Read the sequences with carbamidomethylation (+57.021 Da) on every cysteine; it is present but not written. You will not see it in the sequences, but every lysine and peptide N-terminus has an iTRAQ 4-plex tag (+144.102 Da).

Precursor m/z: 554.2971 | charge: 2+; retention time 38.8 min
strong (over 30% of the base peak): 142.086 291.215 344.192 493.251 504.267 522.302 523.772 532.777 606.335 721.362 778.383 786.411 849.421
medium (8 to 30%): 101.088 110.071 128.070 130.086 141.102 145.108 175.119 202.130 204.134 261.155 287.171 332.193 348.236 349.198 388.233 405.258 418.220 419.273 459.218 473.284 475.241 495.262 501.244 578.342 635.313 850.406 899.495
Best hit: ISQLEM[Oxidation]AR
Posterior probability: 0.90
Modifications: oxidation on M6
Formula: C43[13C]3H82N13[15N]O15S
Theoretical neutral mass: 1106.5876 Da
Backbone bonds with an ion: 3 of 7
Residues the ladder does not order: S2-Q3, L4-A7
Fragment assignments: y1+ +R at 175.119; y5+ at 635.313; y7+ +SQ at 850.406; b3+ +ISQ at 473.284; y7-CH4SO+ at 786.411; precursor-CH4SO++ at 522.302; tag ion at 145.108

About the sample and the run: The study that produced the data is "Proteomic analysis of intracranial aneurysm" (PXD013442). The sample was prepared from Homo sapiens. Recorded for this sample: material: brain vessel tissue; groups in itraq mix: control and three intracranial aneurysm subgroups (pooled). Cleaved with trypsin. Spectra were acquired by HCD fragmentation; the instrument was LTQ Orbitrap.